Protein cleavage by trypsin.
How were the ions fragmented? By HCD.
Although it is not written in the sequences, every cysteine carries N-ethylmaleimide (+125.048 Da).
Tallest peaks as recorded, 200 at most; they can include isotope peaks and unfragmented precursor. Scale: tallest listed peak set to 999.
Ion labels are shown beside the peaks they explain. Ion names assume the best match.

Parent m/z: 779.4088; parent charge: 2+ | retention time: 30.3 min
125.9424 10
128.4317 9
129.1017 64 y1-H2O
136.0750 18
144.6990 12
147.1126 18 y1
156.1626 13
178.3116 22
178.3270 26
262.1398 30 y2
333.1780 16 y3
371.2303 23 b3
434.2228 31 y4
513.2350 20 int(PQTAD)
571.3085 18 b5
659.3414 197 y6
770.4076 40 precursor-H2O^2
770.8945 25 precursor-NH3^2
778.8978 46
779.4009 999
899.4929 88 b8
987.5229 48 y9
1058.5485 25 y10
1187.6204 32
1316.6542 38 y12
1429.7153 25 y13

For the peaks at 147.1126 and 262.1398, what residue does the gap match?
The spacing of 115.0272 matches aspartate (D), whose residue mass is 115.0269.

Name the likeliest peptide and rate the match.
KLEEATNIPQTADK
Posterior probability: 0.99

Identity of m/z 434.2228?
The peak at m/z 434.2228 is assigned to y4, which represents the last 4 residues (TADK), charge 1+.

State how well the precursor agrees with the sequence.
The error is -1.0 ppm relative to the theoretical m/z of 779.4096.